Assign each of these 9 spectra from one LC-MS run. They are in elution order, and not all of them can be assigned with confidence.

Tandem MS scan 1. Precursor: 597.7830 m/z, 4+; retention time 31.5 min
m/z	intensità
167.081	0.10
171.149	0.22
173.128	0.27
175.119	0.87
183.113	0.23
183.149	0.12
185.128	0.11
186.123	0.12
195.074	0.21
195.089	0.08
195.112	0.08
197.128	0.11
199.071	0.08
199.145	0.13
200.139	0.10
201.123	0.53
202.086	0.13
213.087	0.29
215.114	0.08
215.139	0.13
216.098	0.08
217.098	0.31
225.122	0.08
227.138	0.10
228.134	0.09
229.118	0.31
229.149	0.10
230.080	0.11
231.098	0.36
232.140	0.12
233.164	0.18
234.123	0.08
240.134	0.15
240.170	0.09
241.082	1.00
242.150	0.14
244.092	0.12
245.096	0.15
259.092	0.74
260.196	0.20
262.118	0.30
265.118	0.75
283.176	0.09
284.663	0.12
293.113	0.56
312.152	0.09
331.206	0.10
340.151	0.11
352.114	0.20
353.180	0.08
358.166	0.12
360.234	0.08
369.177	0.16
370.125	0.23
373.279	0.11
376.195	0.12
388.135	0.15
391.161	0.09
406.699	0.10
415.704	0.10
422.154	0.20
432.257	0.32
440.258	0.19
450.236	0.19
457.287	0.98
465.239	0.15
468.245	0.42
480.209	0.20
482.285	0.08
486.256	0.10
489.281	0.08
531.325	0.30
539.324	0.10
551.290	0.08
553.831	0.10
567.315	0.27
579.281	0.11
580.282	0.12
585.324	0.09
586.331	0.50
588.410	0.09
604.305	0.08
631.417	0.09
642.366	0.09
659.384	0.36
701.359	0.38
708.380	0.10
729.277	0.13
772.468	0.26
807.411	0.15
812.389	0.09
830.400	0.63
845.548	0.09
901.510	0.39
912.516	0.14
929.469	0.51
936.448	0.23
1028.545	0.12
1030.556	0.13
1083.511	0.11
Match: EEKVVEEEEEEVVEDEPGKR at M+1 0.99
Peak assignments: 175.12 y1 +R; 360.23 y3 +GK; 457.29 y4 +P; 229.15 y4^2; 586.33 y5 +E; 701.36 y6 +D; 830.40 y7 +E; 415.70 y7^2; 929.47 y8 +V; 465.24 y8^2; 1028.55 y9 +V; 259.09 b2 +EE; 486.26 b4 +KV; 585.32 b5 +V; 440.26 y4-17; 284.66 y5-18^2; 812.39 y7-18; 406.70 y7-18^2; 241.08 b2-18; 369.18 b3-18; 468.25 b4-18; 567.32 b5-18; 231.10 a2; 283.18 internal PGK; 370.13 internal EEE-18; 388.14 internal EEE

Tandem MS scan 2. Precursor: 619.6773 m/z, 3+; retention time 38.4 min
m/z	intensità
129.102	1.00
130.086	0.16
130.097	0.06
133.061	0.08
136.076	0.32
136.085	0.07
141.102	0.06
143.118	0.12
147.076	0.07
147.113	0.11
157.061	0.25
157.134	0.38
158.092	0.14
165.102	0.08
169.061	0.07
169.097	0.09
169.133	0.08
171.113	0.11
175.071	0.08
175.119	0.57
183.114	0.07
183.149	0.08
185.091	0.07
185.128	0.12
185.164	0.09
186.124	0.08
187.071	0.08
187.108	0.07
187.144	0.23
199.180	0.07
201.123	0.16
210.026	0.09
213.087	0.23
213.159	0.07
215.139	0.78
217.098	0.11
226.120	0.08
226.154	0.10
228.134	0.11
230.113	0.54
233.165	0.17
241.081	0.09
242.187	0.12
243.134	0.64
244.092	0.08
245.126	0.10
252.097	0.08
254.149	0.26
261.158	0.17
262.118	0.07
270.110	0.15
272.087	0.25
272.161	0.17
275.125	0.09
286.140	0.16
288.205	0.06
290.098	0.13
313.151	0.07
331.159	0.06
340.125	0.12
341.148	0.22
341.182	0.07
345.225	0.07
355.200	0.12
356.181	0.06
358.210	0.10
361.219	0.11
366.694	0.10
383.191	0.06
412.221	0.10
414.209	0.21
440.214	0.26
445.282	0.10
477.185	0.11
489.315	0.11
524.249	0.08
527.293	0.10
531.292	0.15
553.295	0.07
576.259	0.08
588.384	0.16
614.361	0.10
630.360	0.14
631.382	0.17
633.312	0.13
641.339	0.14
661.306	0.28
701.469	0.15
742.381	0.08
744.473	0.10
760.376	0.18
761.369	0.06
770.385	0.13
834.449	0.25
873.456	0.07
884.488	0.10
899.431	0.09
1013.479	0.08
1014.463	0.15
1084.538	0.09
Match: ALSDHHVILEGTLLKPN 0.85; alternatively ALSDHHVLLEGTLLKPN 0.10
Leucine and isoleucine cannot be told apart here.
Peak assignments (best match): 133.06 y1 +N; 230.11 y2 +P; 358.21 y3 +K; 185.13 b2 +AL; 272.16 b3 +S; 524.25 b5 +DH; 661.31 b6 +H; 331.16 b6^2; 760.38 b7 +V; 873.46 b8 +I; 213.09 y2-17; 341.18 y3-17; 884.49 y16-18^2; 254.15 b3-18; 157.13 a2; 633.31 a6

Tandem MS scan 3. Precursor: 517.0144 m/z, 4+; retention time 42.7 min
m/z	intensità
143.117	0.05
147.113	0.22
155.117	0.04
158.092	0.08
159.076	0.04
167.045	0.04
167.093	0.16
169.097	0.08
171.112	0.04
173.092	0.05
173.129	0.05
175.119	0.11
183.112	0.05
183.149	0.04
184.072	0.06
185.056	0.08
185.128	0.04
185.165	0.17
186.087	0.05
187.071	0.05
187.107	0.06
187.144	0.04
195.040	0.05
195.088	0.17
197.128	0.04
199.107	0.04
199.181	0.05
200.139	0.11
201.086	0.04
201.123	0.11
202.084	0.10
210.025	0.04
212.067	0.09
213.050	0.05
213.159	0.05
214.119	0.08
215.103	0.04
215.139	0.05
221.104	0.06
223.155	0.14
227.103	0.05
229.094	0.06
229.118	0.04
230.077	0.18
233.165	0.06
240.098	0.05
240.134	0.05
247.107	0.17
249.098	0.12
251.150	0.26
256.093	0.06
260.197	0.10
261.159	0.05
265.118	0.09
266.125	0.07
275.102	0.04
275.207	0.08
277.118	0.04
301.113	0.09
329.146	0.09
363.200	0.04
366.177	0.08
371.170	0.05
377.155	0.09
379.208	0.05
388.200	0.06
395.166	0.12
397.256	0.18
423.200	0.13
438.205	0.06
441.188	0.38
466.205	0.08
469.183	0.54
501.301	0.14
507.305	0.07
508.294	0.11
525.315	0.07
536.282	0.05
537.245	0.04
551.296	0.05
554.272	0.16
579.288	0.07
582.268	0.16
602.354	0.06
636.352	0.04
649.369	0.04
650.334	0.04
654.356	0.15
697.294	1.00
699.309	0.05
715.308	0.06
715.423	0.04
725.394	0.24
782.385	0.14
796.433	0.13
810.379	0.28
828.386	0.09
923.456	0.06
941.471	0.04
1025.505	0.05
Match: EYGHIDILVNN[Deamidated]AAEQHLK 0.50; alternatively EYGHIDILVN[Deamidated]NAAEQHLK 0.45
The site of the modification is ambiguous.
Peak assignments (best match): 147.11 y1 +K; 260.20 y2 +L; 397.26 y3 +H; 525.32 y4 +Q; 654.36 y5 +E; 725.39 y6 +A; 363.20 y6^2; 796.43 y7 +A; 1025.51 y9 +NN[Deamidated]; 715.31 b6; 828.39 b7 +I; 941.47 b8 +L; 507.31 y4-18; 508.29 y4-17; 636.35 y5-18; 554.27 y10-17^2; 275.10 b2-18; 469.18 b4-18; 582.27 b5-18; 697.29 b6-18; 810.38 b7-18; 923.46 b8-18; 265.12 a2; 301.11 internal NN[Deamidated]A; 329.15 internal VNN[Deamidated]; 366.18 internal HID; 377.16 internal EQH-18; 379.21 internal QHL; 395.17 internal EQH; 423.20 internal GHID; 466.21 internal AEQH

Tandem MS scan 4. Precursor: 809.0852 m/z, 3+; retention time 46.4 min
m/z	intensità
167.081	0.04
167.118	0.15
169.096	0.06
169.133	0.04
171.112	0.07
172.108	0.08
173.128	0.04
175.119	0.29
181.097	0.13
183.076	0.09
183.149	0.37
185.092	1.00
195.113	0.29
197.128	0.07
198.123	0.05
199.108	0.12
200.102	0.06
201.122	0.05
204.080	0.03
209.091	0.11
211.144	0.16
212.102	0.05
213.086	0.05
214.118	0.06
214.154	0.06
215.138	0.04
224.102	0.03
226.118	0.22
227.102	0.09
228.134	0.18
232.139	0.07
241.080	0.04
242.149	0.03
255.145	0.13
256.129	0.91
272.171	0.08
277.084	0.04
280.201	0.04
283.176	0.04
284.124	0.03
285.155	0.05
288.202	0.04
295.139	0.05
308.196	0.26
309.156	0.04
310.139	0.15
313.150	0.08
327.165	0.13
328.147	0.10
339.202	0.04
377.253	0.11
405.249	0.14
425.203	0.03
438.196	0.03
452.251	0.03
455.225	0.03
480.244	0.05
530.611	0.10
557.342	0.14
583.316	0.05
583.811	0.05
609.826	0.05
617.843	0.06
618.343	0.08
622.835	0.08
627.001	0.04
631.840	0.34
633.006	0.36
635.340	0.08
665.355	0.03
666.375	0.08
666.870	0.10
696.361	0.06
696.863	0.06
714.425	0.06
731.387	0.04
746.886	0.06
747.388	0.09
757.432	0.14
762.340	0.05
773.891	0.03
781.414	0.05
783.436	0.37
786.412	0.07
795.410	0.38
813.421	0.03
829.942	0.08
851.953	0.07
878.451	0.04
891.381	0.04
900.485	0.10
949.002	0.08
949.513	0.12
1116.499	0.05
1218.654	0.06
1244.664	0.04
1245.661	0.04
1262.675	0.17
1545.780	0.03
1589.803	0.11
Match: no confident match

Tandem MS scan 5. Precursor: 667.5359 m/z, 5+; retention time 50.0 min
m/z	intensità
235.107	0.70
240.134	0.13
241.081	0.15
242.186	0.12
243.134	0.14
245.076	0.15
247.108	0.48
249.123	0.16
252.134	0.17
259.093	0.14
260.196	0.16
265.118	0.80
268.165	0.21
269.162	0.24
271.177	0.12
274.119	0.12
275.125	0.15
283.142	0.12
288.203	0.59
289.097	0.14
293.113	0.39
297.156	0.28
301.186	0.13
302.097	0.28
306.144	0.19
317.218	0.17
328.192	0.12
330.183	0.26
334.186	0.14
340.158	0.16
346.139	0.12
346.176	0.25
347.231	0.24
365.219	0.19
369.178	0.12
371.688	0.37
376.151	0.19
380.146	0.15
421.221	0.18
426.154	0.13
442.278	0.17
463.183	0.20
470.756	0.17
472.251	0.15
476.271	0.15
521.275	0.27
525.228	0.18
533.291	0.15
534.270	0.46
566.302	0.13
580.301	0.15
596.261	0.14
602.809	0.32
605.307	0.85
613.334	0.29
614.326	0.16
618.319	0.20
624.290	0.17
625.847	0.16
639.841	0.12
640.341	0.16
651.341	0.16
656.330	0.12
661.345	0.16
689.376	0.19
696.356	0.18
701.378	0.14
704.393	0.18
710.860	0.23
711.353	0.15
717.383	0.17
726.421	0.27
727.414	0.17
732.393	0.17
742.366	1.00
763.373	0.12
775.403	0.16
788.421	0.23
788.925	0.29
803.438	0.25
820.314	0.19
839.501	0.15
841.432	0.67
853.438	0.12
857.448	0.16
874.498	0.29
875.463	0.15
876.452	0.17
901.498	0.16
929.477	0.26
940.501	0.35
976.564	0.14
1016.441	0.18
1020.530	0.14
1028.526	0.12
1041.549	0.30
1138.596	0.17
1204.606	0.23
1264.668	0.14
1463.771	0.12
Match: no peptide assigned

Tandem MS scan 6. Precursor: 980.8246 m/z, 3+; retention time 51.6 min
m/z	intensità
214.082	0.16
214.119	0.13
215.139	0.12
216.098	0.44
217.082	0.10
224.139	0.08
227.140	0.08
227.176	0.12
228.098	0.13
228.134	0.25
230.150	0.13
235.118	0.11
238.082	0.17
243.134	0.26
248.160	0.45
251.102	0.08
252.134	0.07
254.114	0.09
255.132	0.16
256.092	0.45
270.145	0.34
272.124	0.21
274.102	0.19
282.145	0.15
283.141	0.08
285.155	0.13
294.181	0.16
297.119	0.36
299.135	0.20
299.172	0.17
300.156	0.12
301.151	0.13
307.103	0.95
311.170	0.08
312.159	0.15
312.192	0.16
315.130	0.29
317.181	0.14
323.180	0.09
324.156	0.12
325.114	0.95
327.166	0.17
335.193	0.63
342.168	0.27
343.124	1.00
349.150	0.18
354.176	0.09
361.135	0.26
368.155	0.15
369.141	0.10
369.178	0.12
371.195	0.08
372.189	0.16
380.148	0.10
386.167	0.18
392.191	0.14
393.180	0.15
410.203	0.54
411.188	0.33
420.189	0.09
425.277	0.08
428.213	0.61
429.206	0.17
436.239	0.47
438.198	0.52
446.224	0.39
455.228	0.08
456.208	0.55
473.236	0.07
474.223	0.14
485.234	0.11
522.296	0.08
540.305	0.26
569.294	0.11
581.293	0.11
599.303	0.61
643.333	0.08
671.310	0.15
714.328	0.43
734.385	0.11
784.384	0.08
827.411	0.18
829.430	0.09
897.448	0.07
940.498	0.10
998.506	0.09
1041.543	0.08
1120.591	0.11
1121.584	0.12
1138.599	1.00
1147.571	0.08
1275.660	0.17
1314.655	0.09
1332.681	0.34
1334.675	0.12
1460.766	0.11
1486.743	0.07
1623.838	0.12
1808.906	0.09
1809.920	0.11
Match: QVEALKMENSNLRQELEDNSNHLTK 0.15; alternatively EVAEAFLGQSVKN[Deamidated]AVVTVPAYFNDSQR 0.10; alternatively EVAEAFLGQSVKNAVVTVPAYFNDSQ[Deamidated]R 0.05; alternatively EVAEAFLGQSVKNAVVTVPAYFN[Deamidated]DSQR 0.05
Peak assignments (best match): 248.16 y2 +TK; 714.33 y12^2; 228.13 b2 +QV; 428.21 b4 +EA; 230.15 y2-18; 456.21 y8-17^2; 897.45 y15-17^2; 410.20 b4-18; 411.19 b4-17; 1623.84 b14-18; 998.51 b17-17^2

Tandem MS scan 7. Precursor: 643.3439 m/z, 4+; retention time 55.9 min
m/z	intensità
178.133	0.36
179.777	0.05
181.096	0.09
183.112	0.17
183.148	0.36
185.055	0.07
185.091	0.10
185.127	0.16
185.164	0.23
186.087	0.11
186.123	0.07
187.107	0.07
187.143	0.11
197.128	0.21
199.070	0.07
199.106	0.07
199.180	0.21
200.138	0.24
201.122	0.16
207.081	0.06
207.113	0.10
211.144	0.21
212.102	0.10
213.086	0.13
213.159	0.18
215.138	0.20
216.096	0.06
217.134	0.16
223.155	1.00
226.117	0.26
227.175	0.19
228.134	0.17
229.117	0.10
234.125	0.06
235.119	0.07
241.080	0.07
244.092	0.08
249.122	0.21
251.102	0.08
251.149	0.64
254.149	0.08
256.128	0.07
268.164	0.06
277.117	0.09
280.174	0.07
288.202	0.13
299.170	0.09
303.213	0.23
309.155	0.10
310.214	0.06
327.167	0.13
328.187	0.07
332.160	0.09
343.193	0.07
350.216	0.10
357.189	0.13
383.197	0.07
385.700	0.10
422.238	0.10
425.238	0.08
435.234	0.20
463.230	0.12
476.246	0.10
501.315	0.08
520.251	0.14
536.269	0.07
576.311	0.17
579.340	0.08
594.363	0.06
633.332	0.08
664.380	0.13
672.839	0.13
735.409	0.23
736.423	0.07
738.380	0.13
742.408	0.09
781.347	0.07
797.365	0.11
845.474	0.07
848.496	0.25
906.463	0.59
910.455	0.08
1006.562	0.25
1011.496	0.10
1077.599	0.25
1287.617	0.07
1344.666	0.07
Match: HIPDLHVLISTPFH[Carbamidomethyl]PAYVTAER 0.35
Peak assignments: 476.25 y4; 738.38 y6 +YV; 906.46 y8 +PA; 1344.67 y11 +PFH[Carbamidomethyl]; 672.84 y11^2; 251.15 b2 +HI; 463.23 b4 +PD; 576.31 b5 +L; 357.19 b6^2 +H; 223.16 a2; 435.23 a4; 332.16 internal PAY; 350.22 internal LHV

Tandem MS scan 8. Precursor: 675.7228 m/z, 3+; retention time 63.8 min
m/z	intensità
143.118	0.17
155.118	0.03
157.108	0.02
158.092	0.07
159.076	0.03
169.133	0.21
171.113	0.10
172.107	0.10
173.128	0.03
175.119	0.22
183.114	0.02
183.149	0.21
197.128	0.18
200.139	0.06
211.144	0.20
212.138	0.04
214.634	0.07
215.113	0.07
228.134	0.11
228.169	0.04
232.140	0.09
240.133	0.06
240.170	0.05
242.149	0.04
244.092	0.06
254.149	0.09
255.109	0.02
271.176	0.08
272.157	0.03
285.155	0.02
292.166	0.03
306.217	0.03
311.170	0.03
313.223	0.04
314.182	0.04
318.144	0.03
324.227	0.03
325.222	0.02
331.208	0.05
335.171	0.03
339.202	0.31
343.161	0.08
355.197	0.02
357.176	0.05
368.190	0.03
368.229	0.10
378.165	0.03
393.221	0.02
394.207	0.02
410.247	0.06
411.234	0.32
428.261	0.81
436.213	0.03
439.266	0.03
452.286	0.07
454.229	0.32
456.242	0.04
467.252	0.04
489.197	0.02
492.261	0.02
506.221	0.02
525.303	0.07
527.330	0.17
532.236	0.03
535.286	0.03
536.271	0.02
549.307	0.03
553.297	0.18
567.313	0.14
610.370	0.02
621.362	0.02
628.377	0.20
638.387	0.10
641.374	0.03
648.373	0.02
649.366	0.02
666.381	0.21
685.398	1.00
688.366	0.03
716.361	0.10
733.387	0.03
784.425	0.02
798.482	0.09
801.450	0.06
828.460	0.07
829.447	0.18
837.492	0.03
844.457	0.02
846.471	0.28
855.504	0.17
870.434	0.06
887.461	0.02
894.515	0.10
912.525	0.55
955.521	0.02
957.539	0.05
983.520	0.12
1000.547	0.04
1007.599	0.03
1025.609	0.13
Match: not identified

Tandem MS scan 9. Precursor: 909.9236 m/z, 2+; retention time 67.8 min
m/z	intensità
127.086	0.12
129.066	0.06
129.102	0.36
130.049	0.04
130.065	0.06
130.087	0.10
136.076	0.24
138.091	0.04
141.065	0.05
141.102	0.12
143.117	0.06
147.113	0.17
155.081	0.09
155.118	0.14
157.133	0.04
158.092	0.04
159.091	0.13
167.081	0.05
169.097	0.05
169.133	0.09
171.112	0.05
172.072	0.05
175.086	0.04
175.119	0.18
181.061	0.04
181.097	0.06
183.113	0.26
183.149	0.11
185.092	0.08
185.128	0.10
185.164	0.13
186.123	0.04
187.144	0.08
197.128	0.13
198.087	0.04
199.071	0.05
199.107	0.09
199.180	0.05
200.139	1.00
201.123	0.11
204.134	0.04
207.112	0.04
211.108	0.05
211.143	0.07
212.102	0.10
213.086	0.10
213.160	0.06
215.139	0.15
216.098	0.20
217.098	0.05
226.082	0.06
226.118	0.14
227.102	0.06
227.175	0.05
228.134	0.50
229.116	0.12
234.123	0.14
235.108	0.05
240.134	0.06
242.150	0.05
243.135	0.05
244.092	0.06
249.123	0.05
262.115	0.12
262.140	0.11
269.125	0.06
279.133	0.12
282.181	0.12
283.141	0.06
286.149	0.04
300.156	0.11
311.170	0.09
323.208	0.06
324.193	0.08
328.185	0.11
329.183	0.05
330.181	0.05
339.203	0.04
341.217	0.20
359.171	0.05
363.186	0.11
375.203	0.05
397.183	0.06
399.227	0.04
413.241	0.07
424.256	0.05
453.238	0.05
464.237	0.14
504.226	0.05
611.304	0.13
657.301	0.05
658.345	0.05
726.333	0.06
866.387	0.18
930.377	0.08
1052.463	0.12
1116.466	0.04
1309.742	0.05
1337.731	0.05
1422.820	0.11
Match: NLLTNFWGM[Oxidation]DFTTDK 0.95
Peak assignments: 147.11 y1 +K; 262.14 y2 +D; 363.19 y3 +T; 464.24 y4 +T; 611.30 y5 +F; 726.33 y6 +D; 930.38 y8 +GM[Oxidation]; 1116.47 y9 +W; 228.13 b2 +NL; 341.22 b3 +L; 129.10 y1-18; 130.09 y1-17; 866.39 y8-64; 1052.46 y9-64; 211.11 b2-17; 323.21 b3-18; 324.19 b3-17; 424.26 b4-18; 200.14 a2; 311.17 internal LTN-18; 329.18 internal LTN; 159.09 imm(W)

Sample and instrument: Digestion: trypsin. Which fragmentation method? HCD.